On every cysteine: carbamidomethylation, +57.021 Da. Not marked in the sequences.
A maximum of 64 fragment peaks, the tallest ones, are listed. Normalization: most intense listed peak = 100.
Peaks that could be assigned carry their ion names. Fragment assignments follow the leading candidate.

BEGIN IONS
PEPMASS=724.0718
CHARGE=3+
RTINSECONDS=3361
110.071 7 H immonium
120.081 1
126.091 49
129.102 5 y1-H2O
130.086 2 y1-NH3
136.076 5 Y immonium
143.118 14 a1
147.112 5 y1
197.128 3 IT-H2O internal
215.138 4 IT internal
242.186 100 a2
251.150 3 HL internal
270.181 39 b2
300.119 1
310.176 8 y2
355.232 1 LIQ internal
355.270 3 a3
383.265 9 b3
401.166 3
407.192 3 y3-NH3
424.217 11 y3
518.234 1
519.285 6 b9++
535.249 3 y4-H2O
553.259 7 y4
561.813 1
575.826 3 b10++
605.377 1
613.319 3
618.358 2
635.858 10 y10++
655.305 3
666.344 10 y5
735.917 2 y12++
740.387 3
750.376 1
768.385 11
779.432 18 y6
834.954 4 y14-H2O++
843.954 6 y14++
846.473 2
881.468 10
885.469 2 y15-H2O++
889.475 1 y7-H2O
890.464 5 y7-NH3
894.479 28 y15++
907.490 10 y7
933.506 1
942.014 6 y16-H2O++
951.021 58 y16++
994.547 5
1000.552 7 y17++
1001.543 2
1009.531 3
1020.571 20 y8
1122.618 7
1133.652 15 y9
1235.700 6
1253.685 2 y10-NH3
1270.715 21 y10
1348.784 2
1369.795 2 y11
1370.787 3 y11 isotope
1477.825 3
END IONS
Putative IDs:
  [Acetyl]-KVITESTVHLIQLLENYK	favoured, 70%
  K[Acetyl]VITESTVHLIQLLENYK	outside chance, 25%

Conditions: Origin (species): Homo sapiens. The protease here was trypsin. Fragmentation by HCD.